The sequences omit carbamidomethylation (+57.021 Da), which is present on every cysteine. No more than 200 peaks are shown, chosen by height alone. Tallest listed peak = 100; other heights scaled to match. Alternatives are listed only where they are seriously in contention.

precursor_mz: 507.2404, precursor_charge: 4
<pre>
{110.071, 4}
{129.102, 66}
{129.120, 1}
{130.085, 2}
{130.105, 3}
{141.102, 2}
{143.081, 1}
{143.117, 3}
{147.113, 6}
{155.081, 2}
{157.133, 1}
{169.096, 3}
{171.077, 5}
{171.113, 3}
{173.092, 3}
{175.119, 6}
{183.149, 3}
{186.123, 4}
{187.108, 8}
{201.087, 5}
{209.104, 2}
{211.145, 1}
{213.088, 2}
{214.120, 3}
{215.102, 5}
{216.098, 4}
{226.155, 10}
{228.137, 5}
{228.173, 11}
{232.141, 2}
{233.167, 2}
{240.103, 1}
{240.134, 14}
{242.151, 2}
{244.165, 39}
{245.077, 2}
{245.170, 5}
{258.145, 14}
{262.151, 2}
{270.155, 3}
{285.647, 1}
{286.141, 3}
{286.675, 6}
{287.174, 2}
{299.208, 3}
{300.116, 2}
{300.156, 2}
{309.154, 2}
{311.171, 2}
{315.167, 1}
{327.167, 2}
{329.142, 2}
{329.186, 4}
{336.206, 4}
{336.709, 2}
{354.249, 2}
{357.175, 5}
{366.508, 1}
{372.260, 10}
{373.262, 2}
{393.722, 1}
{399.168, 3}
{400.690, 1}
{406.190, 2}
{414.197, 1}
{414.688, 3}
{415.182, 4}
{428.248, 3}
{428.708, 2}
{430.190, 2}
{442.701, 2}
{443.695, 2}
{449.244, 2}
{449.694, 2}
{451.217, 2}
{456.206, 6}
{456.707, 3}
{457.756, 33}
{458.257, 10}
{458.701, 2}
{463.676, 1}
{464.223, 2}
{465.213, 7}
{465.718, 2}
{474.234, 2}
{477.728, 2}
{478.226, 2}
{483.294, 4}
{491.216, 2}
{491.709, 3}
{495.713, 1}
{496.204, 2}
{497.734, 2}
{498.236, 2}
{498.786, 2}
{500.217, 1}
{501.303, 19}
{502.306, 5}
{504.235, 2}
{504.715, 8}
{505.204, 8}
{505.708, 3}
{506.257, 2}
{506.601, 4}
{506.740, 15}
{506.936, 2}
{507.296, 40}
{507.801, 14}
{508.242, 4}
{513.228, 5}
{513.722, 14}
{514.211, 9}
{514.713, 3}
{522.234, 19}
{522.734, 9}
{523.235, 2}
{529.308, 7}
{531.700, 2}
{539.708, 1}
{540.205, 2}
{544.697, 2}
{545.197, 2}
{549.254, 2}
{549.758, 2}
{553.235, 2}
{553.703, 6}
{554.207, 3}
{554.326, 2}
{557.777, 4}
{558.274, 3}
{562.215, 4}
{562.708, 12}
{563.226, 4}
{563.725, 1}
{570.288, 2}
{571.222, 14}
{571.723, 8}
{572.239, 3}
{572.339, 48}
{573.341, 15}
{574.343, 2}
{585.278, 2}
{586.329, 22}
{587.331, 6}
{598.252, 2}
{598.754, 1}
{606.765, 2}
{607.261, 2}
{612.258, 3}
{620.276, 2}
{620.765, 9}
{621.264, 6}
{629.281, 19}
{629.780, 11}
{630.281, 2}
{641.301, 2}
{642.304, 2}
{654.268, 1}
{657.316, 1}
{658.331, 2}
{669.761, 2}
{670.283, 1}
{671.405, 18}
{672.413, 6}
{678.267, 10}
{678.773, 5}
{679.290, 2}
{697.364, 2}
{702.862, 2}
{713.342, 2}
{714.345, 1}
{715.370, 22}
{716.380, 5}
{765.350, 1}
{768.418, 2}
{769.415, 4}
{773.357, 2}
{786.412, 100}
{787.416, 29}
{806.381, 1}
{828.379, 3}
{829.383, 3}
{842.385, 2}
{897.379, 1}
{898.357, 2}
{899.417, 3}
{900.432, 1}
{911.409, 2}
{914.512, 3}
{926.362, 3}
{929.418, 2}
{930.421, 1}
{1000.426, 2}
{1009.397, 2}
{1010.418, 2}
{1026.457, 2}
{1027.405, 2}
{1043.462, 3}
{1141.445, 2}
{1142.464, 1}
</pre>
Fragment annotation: 129.10 [y1-H2O+], 572.34 [y5+], 244.17 [y2+], 629.28 [b11-H3PO4++], 501.30 [y4+], 522.23 [b9-H3PO4++], 671.41 [y6+], 573.34 [y5+ isotope], 258.15 [b2+], 571.22 [b9++], 240.13 [b2-H2O+], 562.71 [b9-NH3++], 629.78 [b11-H3PO4++ isotope], 678.27 [b11++], 372.26 [y3+], 226.16 [y2-H2O+], 522.73 [b9-H3PO4++ isotope], 514.21 [b8++], 620.77 [b10++], 187.11 [internal VD-CO], 571.72 [b9++ isotope], 505.20 [b8-H2O++], 465.21 [b8-H3PO4++], 147.11 [y1+], 672.41 [y6+ isotope], 286.68 [y5++], 621.26 [b10++ isotope], 215.10 [internal VD], 228.14 [b4-H3PO4++], 678.77 [b11++ isotope], 201.09 [internal AE], 245.17 [y2+ isotope], 502.31 [y4+ isotope], 336.21 [y6++], 769.42 [y7-NH3+], 216.10 [internal TN], 562.22 [b9-H2O++], 415.18 [internal DVAE], 186.12 [internal NV-CO], 483.29 [y4-H2O+], 214.12 [internal NV], 926.36 [b7+], 414.69 [b7-H3PO4++], 505.71 [b8-H2O++ isotope], 828.38 [b7-H3PO4+], 171.11 [internal VA], 130.11 [y1-H2O+ isotope], 286.14 [internal DVA], 1043.46 [b9-H3PO4+], 428.25 [internal VAEK], 514.71 [b8++ isotope], 829.38 [b7-H3PO4+ isotope], 143.12 [internal VA-CO], 173.09 [internal AE-CO], 630.28 [b11-H3PO4++ 2nd isotope], 1141.45 [b9+], 768.42 [y7-H2O+], 430.19 [internal TNVD], 1027.41 [b8+], 523.24 [b9-H3PO4++ 2nd isotope], 929.42 [b8-H3PO4+], 669.76 [b11-NH3++], 465.72 [b8-H3PO4++ isotope], 574.34 [y5+ 2nd isotope], 570.29 [b5-H3PO4+], 130.09 [y1-NH3+], 242.15 [y4-H2O++], 300.16 [internal VAE], 354.25 [y3-H2O+], 898.36 [a7+], 554.33 [y5-H2O+], 336.71 [y6++ isotope], 553.24 [b4+], 1009.40 [b8-H2O+], 327.17 [b3-H3PO4+], 287.17 [y5++ isotope], 245.08 [internal DE], 373.26 [y3+ isotope], 393.72 [y7++], 285.65 [b5-H3PO4++], 463.68 [b7++], 315.17 [internal TNV], 900.43 [y16-H3PO4++], 930.42 [b8-H3PO4+ isotope]
Matches:
1. KES(+79.97)KDEETNVDVAEKPK (highly likely, 95%)
Modifications: phosphorylation on S3 | Calculated mass: 2024.9303 Da | Mass error: +1.1 ppm | Bond coverage: 12 of 16 | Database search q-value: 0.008 | Taxon: Bos taurus | Residues the ladder does not order: K1-E2, S3-K4, D5-E7

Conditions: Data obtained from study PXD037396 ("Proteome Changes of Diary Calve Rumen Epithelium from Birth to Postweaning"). Sample source (organism): Bos taurus. Sample details: strain: Holstein; material: rumen epithelium. Cleavage enzyme: trypsin. The instrument was Q Exactive HF, and the fragmentation method was HCD.